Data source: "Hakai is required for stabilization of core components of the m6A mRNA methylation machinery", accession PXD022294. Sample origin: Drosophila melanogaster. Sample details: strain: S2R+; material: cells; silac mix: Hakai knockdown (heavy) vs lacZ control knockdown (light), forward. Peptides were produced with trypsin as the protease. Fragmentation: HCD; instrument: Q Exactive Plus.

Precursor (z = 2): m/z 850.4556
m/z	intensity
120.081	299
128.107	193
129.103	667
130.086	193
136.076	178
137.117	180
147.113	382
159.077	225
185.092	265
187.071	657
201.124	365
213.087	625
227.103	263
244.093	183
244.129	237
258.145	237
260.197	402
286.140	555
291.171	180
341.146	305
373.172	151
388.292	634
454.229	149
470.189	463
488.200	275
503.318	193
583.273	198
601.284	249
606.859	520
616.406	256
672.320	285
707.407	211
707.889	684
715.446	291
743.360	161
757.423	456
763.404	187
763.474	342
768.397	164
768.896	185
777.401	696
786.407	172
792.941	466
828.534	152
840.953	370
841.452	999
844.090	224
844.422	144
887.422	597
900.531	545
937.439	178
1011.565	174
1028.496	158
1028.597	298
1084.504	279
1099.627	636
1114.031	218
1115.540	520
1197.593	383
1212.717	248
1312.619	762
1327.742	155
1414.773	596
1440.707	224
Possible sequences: {"DAVSDLAQHFLDKIK": "99%"}
Modifications: none; Elemental formula: C76H122N20O24; Theoretical neutral mass: 1698.8941 Da; Share of listed intensity explained: 71%; Cleavages seen: 14 of 14
Identified fragments:
* 120.081 = Imm-F
* 129.103 = y1-H2O+
* 130.086 = y1-NH3+
* 147.113 = y1+
* 159.077 = a2+
* 187.071 = b2+
* 244.129 = internal DK
* 258.145 = a3+
* 260.197 = y2+
* 286.140 = b3+
* 373.172 = b4+
* 388.292 = y3+
* 470.189 = b5-H2O+
* 488.200 = b5+
* 503.318 = y4+
* 583.273 = b6-H2O+
* 601.284 = b6+
* 606.859 = y10++
* 616.406 = y5+
* 672.320 = b7+
* 707.889 = y12++
* 757.423 = y13++
* 763.474 = y6+
* 768.397 = b14-H2O++
* 768.896 = b14-NH3++
* 777.401 = b14++
* 792.941 = y14++
* 841.452 = parent-H2O++
* 900.531 = y7+
* 937.439 = b9+
* 1011.565 = y8-NH3+
* 1028.597 = y8+
* 1084.504 = b10+
* 1099.627 = y9+
* 1197.593 = b11+
* 1212.717 = y10+
* 1312.619 = b12+
* 1327.742 = y11+
* 1414.773 = y12+
* 1440.707 = b13+